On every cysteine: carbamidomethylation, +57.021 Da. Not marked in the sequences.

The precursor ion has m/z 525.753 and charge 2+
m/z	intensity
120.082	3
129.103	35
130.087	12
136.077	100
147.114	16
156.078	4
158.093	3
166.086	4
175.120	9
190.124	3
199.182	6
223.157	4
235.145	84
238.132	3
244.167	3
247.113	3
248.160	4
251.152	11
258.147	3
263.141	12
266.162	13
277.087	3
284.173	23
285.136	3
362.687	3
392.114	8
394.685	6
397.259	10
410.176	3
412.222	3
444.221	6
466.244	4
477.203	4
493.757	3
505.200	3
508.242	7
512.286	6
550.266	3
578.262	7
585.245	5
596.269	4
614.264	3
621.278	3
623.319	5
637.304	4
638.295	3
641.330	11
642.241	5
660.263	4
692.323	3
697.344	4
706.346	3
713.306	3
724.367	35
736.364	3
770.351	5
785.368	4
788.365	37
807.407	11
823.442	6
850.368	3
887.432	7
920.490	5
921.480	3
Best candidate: YVM[Oxidation]EDIHK [very strong, 99%]
Modifications: oxidation on M3; Calculated monoisotopic mass: 1049.4852 Da; Intensity explained: 76%; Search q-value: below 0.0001; Residues the ladder does not order: none
Peaks accounted for: y1-H2O at 129.103; y1-NH3 at 130.087; imm(Y) at 136.077; y1 at 147.114; internal-IH-CO at 223.157; a2 at 235.145; internal-VM[Oxidation] at 247.113; internal-IH at 251.152; b2 at 263.141; y2-H2O at 266.162; internal-M[Oxidation]E at 277.087; y2 at 284.173; y6-CH4SO++ at 362.687; internal-M[Oxidation]ED at 392.114; y6++ at 394.685; y3 at 397.259; b3 at 410.176; y7-CH4SO++ at 412.222; y7++ at 444.221; prec-CH4SO++ at 493.757; internal-M[Oxidation]EDI at 505.200; y4 at 512.286; y5-H2O at 623.319; y5 at 641.330; y6-CH4SO at 724.367; y6-H2O at 770.351; y6 at 788.365; y7 at 887.432

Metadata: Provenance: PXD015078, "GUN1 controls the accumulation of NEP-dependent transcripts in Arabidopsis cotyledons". Taxonomy: Arabidopsis thaliana. Sample conditions: strain: Col-0; genotype: wild type; material: seedlings (cotyledons); treatment: lincomycin; time: 6 days after sowing; extract: soluble protein fraction. Digestion protease: trypsin. Note that the instrument was Q Exactive.